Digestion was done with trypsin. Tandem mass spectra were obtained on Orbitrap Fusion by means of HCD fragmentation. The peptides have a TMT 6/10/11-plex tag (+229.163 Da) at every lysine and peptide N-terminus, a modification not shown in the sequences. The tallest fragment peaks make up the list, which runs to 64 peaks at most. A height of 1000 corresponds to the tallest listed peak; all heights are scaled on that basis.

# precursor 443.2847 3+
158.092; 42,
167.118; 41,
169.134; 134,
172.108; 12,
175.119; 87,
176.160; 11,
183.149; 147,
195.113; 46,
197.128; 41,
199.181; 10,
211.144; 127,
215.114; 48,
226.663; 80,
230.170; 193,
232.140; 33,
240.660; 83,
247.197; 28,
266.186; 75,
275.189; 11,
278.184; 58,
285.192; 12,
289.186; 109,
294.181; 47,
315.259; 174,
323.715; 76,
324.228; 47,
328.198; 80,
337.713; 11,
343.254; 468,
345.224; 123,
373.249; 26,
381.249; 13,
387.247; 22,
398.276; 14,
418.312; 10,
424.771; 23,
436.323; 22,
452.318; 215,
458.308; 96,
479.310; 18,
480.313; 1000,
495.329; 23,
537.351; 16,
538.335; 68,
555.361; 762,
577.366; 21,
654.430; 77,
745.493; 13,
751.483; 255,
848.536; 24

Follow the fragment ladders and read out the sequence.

The precursor, m/z 443.2847 with charge state 3+, has neutral mass 1326.832 Da.

With water plus a proton (19.018) as the starting point, the y ladder from the C-terminus reads:
y1 175.119: +156.101 = R
y2 232.140: +57.021 = G
y3 345.224: +113.084 = L/I
y4 458.308: +113.084 = L/I
y5 555.361: +97.053 = P
y6 654.430: +99.069 = V
y7 751.483: +97.053 = P
y8 848.536: +97.053 = P
Step from the final y ion to the whole peptide (MH+): 479.30 = perhaps H + L/I, after taking off the terminal +229.16 (order unknown)

b ladder as read from the N-terminus, with a proton (1.007) as the base:
b1 343.254: +342.247 = L/I with the terminal +229.16
b2 480.313: +137.059 = H
b3 577.366: +97.053 = P

The matching peptide is LHPPVPILGR; 1326.834 Da is its calculated mass. Caveat: nothing in these steps tells L from I.

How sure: high
Peaks accounted for: 158.092: y1-NH3, 167.118: int PP-CO, 169.134: int PV-CO, 175.119: y1, 183.149: int PI-CO, 195.113: int PP, 197.128: int PV, 211.144: int PI, 215.114: y2-NH3, 230.170: tag ion, 232.140: y2, 240.660: b2++, 278.184: y5++, 289.186: b3++, 294.181: int PPV, 315.259: a1, 324.228: int PIL, 328.198: y3-NH3, 337.713: b4++, 343.254: b1, 345.224: y3, 381.249: int PILG, 387.247: b5++, 424.771: y8++, 452.318: a2, 458.308: y4, 480.313: b2, 538.335: y5-NH3, 555.361: y5, 577.366: b3, 654.430: y6, 751.483: y7, 848.536: y8